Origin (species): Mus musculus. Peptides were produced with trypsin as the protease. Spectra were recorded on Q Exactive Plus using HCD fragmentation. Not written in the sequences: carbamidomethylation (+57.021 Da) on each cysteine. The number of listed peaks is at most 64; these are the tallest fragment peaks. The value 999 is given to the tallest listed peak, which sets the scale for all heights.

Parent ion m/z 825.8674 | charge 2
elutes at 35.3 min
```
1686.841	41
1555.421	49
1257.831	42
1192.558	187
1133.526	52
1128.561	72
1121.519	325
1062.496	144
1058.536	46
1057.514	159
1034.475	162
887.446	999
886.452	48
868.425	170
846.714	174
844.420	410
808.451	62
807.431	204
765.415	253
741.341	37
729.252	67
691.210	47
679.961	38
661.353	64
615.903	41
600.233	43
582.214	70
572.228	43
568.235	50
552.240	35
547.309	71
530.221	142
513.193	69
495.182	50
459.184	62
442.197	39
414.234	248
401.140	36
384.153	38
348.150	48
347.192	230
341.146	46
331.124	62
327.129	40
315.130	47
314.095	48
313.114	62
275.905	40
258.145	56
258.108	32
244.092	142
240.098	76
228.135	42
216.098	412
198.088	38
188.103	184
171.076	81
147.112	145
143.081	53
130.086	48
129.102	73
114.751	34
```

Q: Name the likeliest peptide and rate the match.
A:
1. NTDQASM(ox)PENTVAQ(deam)K (prob. 0.98)

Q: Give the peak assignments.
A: y1 (147.112) | y3 (347.192) | y5 (547.309) | y6 (661.353) | y8 (887.446) | y9 (1034.475) | y10 (1121.519) | y11 (1192.558) | b2 (216.098) | b3 (331.124) | b4 (459.184) | b5 (530.221) | y1-H2O (129.102) | y1-NH3 (130.086) | y2-H2O (258.145) | y10-CH4SO (1057.514) | b2-H2O (198.088) | b3-H2O (313.114) | b3-NH3 (314.095) | b5-NH3 (513.193) | b6-NH3 (600.233) | a2 (188.103) | internal DQ (244.092) | internal DQA (315.130) | internal PEN (341.146)